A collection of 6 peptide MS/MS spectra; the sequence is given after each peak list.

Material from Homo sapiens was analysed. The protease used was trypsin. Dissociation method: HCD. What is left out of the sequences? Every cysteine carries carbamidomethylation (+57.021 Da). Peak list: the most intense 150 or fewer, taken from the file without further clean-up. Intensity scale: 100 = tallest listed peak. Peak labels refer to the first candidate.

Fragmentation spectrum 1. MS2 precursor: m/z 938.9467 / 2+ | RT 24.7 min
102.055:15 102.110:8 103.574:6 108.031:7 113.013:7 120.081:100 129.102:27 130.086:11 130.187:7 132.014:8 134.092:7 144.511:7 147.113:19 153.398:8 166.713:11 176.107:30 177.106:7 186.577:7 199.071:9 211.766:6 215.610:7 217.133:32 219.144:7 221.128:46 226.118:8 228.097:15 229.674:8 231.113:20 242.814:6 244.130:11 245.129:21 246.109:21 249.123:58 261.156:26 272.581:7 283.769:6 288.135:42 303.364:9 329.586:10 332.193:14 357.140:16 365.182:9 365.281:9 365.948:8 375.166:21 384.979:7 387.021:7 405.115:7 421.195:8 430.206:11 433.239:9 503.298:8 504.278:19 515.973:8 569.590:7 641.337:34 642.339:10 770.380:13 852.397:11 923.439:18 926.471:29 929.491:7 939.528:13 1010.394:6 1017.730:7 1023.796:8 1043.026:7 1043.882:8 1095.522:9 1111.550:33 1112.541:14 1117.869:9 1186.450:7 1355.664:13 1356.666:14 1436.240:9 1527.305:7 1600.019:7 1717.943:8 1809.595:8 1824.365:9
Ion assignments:
120.081 Imm-F
249.123 b2
221.128 a2
288.135 b3-H2O
641.337 y6
1111.550 y11
217.133 internal-PF-CO
926.471 y9
129.102 y1-H2O
261.156 y2
375.166 b4-H2O
246.109 internal-TGS
245.129 internal-PF
231.113 b2-H2O
147.113 y1
504.278 y5
228.097 internal-TGS-H2O
102.055 Imm-E
332.193 y3
1356.666 y13 13C
1355.664 y13
770.380 y7
130.086 y1-NH3
430.206 internal-PFGQ
244.130 y2-NH3
642.339 y6 13C
433.239 y4
Proposed sequence: FTGSQ(+0.98)PFGQGVEHATANK, probability 90% or FTGSQPFGQGVEHATANK with an M+1 precursor, probability 5%
Either deamidation, or the instrument picked a heavier isotope.
Cleavages seen: 11 of 17
Protein's organism: Homo sapiens
Order taken from the database: F1-T2, G3-Q5, P6-F7, G8-Q9, G10-V11

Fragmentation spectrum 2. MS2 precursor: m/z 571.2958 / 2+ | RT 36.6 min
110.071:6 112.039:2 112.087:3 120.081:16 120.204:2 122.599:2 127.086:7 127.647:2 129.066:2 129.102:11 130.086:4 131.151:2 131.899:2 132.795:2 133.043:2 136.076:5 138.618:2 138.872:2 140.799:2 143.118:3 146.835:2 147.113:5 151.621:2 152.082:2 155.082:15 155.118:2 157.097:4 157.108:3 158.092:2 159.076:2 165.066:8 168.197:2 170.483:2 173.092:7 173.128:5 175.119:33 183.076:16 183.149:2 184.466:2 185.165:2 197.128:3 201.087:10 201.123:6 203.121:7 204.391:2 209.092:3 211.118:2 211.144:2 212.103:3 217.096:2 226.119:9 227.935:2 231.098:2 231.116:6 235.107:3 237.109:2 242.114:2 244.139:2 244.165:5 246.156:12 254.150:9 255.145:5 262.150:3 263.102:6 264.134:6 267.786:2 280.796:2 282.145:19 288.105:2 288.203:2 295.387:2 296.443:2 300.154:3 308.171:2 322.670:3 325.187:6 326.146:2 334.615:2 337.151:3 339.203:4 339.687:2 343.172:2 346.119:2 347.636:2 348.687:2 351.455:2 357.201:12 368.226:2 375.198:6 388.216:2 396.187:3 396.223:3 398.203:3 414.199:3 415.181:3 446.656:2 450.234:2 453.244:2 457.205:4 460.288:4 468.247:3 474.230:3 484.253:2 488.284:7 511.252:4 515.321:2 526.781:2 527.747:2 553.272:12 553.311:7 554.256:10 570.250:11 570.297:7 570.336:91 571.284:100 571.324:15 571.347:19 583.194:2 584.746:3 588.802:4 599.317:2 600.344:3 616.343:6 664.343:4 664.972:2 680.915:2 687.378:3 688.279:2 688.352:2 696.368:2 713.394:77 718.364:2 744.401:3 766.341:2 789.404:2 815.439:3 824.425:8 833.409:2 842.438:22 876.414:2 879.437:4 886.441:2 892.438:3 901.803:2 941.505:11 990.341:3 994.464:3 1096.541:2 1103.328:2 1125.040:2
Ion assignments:
713.394 y6
175.119 y1
842.438 y7
282.145 b3-H2O
183.076 b2-H2O
246.156 y2
357.201 y6²⁺
941.505 y8
201.087 b2
226.119 internal-PQ
824.425 y7-H2O
488.284 y4
173.092 a2
616.343 y5
375.198 y3
201.123 internal-TV
173.128 internal-TV-CO
339.203 internal-PQL
300.154 b3
112.087 Imm-R-NH3
157.108 y1-H2O
468.247 internal-EPQL
696.368 y6-NH3
599.317 y5-NH3
158.092 y1-NH3
348.687 y6-NH3²⁺
Proposed sequence: (+42.01)-GTVEPQLEAR, probability 99%
Cleavages seen: 8 of 9
Protein's organism: Homo sapiens
Order taken from the database: G1-T2

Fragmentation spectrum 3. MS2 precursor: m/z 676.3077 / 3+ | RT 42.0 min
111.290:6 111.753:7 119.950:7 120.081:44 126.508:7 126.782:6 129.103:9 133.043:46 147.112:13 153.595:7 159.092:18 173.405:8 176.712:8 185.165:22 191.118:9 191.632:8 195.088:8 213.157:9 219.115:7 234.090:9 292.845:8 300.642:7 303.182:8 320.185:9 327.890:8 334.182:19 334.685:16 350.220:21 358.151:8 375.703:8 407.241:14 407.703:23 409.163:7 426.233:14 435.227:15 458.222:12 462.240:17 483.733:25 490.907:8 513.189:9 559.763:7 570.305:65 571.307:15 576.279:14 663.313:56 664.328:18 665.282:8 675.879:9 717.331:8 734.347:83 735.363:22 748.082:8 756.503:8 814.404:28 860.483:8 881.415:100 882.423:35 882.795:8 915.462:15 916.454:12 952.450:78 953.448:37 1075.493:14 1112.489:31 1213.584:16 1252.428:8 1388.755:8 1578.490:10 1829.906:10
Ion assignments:
881.415 y7
734.347 y6
952.450 y8
570.305 b5
663.313 y5
133.043 Imm-C(cam)
120.081 Imm-F
953.448 y8 13C
882.423 y7 13C
1112.489 y9
814.404 b7
407.703 b7²⁺
185.165 a2
350.220 b3
334.182 b6²⁺
159.092 Imm-W
462.240 y3
334.685 b6²⁺ 13C
571.307 b5 13C
407.241 b4
576.279 y4
1075.493 b9
147.112 y1
458.222 b8²⁺
213.157 b2
191.118 internal-AF-CO
129.103 y1-H2O
717.331 y6-NH3
358.151 internal-HGY
195.088 internal-HG
219.115 internal-AF
Proposed sequence: LVHGYPM(+15.99)TCAFASNWEK, probability 99%
Cleavages seen: 14 of 16
Protein's organism: Homo sapiens
Order taken from the database: L1-V2, W15-E16

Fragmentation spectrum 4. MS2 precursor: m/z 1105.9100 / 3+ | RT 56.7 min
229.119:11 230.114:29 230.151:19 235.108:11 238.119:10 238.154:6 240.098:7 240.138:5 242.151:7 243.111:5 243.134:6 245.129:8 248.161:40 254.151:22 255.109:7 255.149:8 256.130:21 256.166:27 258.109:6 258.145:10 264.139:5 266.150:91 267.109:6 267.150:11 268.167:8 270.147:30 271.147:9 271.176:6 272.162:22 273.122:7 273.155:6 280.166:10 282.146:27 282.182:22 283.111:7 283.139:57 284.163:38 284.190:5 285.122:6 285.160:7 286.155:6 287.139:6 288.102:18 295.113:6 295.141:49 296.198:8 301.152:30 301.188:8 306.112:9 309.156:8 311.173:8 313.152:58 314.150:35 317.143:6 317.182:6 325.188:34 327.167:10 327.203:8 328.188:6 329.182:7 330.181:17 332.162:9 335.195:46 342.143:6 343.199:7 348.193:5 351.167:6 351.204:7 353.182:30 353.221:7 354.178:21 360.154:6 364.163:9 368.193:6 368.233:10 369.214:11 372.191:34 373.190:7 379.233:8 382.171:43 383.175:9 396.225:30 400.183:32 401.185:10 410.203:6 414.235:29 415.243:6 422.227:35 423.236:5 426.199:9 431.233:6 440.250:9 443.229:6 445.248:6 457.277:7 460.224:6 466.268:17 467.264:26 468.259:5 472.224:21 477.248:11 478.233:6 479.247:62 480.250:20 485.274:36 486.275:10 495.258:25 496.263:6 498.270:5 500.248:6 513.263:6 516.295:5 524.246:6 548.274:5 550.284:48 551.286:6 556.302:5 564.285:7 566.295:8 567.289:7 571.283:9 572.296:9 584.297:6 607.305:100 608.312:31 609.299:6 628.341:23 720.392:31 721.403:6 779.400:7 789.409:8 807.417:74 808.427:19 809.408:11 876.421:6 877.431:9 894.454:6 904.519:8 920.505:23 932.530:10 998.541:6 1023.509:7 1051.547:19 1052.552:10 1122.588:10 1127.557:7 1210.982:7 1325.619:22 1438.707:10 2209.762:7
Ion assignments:
607.305 y7
266.150 internal-SPV-H2O
807.417 y9
479.247 y5
313.152 internal-PSQ
295.141 internal-PSQ-H2O
550.284 y6
335.195 y3
248.161 y2
284.163 internal-SPV
485.274 b6
314.150 internal-FSP-H2O
422.227 y4
325.188 b4-H2O
400.183 internal-PSQS
608.312 y7 13C
720.392 y8
396.225 b5-H2O
301.152 internal-ASAA
414.235 b5
230.114 internal-ASA
256.166 b3
467.264 b6-H2O
495.258 internal-SIFF
920.505 y10
254.151 internal-LAS-H2O
272.162 internal-LAS
256.130 internal-APS
480.250 y5 13C
808.427 y9 13C
1051.547 y11
230.151 y2-H2O
288.102 internal-SMS-H2O
330.181 internal-SIF-H2O
327.167 internal-SAAP
1122.588 y12
238.119 internal-APS-H2O
1052.552 y11 13C
401.185 internal-PSQS 13C
258.145 internal-SLG
486.275 b6 13C
332.162 internal-FSP
306.112 internal-SMS
789.409 y9-H2O
311.173 internal-QSI-H2O
457.277 a6
329.182 internal-QSI
273.122 internal-GAGS
343.199 b4
242.151 internal-LGA
779.400 b9-H2O
431.233 internal-FSPV
496.263 internal-SIFF 13C
317.182 y3-H2O
551.286 y6 13C
238.154 b3-H2O
445.248 internal-MLSL
348.193 internal-SIF
Proposed sequence: ALASAAPSQSIFFSPVSISMSLAMLSLGAGSSTK with an M+1 precursor, probability 90%
Cleavages seen: 15 of 33
Protein's organism: Homo sapiens
Order taken from the database: A1-A3, P7-L22, T33-K34

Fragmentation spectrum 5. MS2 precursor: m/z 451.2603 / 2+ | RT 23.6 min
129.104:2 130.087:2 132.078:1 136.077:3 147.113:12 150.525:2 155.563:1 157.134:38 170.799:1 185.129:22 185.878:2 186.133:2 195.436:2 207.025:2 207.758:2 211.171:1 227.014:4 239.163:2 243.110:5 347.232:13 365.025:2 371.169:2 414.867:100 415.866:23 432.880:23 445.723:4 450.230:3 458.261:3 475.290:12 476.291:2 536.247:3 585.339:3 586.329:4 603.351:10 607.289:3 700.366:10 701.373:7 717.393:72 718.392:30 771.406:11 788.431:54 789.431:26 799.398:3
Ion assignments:
717.393 y6
788.431 y7
157.134 a2
718.392 y6 13C
789.431 y7 13C
185.129 b2
347.232 y3
475.290 y4
147.113 y1
771.406 y7-NH3
603.351 y5
700.366 y6-NH3
701.373 y6-NH3 13C
243.110 internal-NQ
585.339 y5-H2O
458.261 y4-NH3
186.133 b2 13C
130.087 y1-NH3
476.291 y4 13C
129.104 y1-H2O
371.169 internal-NQQ
Proposed sequence: LANQQSLK, probability 99%
Cleavages seen: 6 of 7
Protein's organism: Homo sapiens
Order taken from the database: S6-L7

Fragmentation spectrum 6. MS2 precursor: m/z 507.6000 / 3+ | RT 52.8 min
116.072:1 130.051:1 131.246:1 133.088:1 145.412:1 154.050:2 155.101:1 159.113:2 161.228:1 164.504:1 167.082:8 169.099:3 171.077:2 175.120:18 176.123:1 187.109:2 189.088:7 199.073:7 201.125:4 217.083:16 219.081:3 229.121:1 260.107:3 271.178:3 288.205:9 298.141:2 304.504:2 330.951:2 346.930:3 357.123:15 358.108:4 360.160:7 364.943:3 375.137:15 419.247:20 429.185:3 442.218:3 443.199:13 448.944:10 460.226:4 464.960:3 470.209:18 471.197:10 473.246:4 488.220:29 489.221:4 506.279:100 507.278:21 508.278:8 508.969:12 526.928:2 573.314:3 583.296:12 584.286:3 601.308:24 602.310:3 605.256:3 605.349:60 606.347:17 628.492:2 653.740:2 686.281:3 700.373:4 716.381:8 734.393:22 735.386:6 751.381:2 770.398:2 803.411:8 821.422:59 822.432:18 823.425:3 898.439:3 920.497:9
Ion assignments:
605.349 y5
821.422 y7
488.220 b4
601.308 b5
734.393 y6
419.247 y3
470.209 b4-H2O
175.120 y1
822.432 y7 13C
606.347 y5 13C
217.083 internal-SE
375.137 b3
357.123 b3-H2O
583.296 b5-H2O
471.197 b4-NH3
288.205 y2
920.497 y8
803.411 y7-H2O
716.381 y6-H2O
360.160 internal-MDI
189.088 internal-SE-CO
199.073 internal-SE-H2O
473.246 internal-MDII
358.108 b3-NH3
201.125 internal-DI-CO
700.373 b6
460.226 a4
489.221 b4 13C
271.178 y2-NH3
602.310 b5 13C
573.314 a5
584.286 b5-NH3
169.099 internal-VS-H2O
219.081 internal-SM
260.107 b2
898.439 b8-H2O
159.113 internal-VS-CO
187.109 internal-VS
176.123 y1 13C
229.121 internal-DI
Proposed sequence: QMDIIVSEVSMIR, probability 90%
Cleavages seen: 10 of 12
Protein's organism: Homo sapiens
Order taken from the database: Q1-M2, V9-S10